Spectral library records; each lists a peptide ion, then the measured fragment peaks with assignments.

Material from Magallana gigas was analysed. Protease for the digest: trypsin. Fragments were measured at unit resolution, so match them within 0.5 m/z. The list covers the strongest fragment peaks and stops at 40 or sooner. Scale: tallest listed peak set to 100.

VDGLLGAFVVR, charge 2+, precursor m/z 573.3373
272.22 7 [b3],
274.27 4 [y2],
286.23 6,
339.31 7,
357.34 12 [a4],
373.42 7 [y3],
385.30 12 [b4],
399.34 14,
453.37 5,
470.35 8 [a5],
480.37 9 [b5-H2O],
498.30 33 [b5],
499.30 4 [b5 isotope],
520.35 18 [y4],
545.35 4,
555.36 12 [b6],
556.31 5 [b6 isotope],
560.95 5,
561.94 5,
563.53 5,
564.44 22 [parent-H2O²⁺],
591.40 12 [y5],
626.39 10 [b7],
639.62 4,
648.42 100 [y6],
649.43 18 [y6 isotope],
665.96 4,
695.68 4,
696.50 4,
728.59 5,
752.73 9,
758.62 4,
760.67 9,
761.52 58 [y7],
762.51 12 [y7 isotope],
773.75 15,
774.65 15,
872.40 4 [b9],
931.57 11 [y9],
971.54 4 [b10]
How sure: confident

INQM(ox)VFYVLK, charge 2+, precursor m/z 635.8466
260.22 10 [y2],
359.31 14 [y3],
490.25 15,
503.17 10 [b4],
504.21 15 [y4-H2O],
513.46 30,
522.34 100 [y4],
523.30 9 [y4 isotope],
579.39 75 [y9²⁺],
587.83 50,
588.99 18,
602.12 16,
604.08 26,
609.14 14,
611.13 11,
614.10 15,
614.92 17,
618.47 17,
619.43 11,
624.14 14,
626.54 48 [parent-H2O²⁺],
627.44 58,
669.36 39 [y5],
670.34 17 [y5 isotope],
708.64 12,
731.49 21,
732.36 18,
749.30 11 [b6],
768.46 27 [y6],
769.46 11 [y6 isotope],
835.50 9,
860.41 20,
912.36 10 [b7],
915.53 21 [y7],
916.42 11 [y7 isotope],
1011.41 12 [b8],
1043.45 32 [y8],
1044.44 17 [y8 isotope],
1168.48 17,
1169.52 10
How sure: confident